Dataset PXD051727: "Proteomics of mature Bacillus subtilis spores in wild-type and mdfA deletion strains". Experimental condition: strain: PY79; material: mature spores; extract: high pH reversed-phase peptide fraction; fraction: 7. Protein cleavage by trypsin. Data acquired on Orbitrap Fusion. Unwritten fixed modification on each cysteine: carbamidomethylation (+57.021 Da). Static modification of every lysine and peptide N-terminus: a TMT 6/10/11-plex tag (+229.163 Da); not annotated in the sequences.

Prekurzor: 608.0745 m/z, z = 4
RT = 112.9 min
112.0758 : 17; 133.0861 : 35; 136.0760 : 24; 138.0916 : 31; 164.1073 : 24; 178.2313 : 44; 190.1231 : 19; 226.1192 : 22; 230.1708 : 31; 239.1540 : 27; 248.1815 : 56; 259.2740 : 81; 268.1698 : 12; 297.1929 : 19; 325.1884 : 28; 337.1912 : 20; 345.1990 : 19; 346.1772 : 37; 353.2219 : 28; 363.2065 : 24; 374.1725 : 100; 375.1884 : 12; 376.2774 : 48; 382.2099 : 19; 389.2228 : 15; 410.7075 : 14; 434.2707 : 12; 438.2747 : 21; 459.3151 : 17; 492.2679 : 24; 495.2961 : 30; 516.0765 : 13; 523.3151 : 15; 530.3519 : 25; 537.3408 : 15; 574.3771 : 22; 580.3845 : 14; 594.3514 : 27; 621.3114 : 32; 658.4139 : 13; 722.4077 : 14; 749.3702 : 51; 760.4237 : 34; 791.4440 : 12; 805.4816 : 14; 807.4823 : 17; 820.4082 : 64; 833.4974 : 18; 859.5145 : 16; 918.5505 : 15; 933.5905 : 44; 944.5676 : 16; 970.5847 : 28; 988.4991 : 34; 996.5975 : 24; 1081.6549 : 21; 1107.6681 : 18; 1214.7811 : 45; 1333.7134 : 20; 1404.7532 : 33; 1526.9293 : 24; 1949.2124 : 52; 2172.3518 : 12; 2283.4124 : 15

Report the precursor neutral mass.
2428.269 Da, found by subtracting 1.00728 from the m/z and multiplying the difference by 4.

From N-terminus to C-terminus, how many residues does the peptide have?
Its length is 17 residues.

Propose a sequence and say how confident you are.
N[Deamidated]FEQAVSIIAEQFQAM[Oxidation]K (prob. 99%)

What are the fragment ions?
y1 +K (376.28), y2 +M[Oxidation] (523.32), y3 +A (594.35), y4 +Q (722.41), b1 +N[Deamidated] (345.20), b2 +F (492.27), b3 +E (621.31), b4 +Q (749.37), b5 +A (820.41), y2-CH4SO (459.32), y3-CH4SO (530.35), y4-CH4SO (658.41), y5-CH4SO (805.48), b7-H2O (988.50), whole tag (230.17)

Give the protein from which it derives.
Probable inactive metalloprotease YmfF (ymfF, O31764), residues 327 to 343.